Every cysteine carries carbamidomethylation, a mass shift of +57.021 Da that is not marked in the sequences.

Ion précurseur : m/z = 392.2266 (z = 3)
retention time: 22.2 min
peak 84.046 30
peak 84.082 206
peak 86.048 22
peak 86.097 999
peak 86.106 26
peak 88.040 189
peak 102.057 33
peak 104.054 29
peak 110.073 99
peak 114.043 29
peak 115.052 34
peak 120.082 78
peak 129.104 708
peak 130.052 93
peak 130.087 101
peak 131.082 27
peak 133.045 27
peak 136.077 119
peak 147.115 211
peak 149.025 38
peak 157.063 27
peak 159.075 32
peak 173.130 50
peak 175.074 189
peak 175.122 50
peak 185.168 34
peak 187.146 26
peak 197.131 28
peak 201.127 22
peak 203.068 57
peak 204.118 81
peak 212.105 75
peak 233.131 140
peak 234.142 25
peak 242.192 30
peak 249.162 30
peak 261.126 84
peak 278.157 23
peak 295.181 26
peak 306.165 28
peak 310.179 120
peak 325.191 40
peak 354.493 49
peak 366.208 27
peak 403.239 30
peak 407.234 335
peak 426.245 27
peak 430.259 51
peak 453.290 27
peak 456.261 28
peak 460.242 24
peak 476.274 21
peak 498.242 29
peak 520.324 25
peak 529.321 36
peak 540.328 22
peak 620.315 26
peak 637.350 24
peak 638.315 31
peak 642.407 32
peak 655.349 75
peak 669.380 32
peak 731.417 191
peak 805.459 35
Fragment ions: {"147.115": "y1 +K", "310.179": "y2 +Y", "407.234": "y3 +P", "204.118": "y3++", "731.417": "y6 +PNI", "366.208": "y6++", "430.259": "y7++ +K", "203.068": "b2 +DS", "655.349": "b6", "129.104": "y1-H2O", "130.087": "y1-NH3", "88.040": "a1", "175.074": "a2", "173.130": "int. SL-CO", "201.127": "int. SL", "212.105": "int. PN", "233.131": "int. PY-CO", "261.126": "int. PY", "325.191": "int. PNI", "453.290": "int. LKPN", "84.082": "K-NH3 immonium", "86.097": "L/I immonium", "136.077": "Y immonium"}
Putative peptide: DSLKPNIPYK 99%
Molecular formula: C54H87N13O16
Theoretical neutral mass: 1173.6394 Da
Error: +15.8 ppm
Intensity explained: 75%
Protein: Afadin (AFDN, P55196)
Organism: Homo sapiens
Cleavage: one end was not made by the enzyme

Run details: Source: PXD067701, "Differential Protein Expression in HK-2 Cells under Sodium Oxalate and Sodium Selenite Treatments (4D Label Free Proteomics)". In terms of species, the sample is from Homo sapiens. Sample conditions: strain: HK-2; material: cells. Protein cleavage by trypsin. Instrument: Q Exactive (fragmentation by HCD).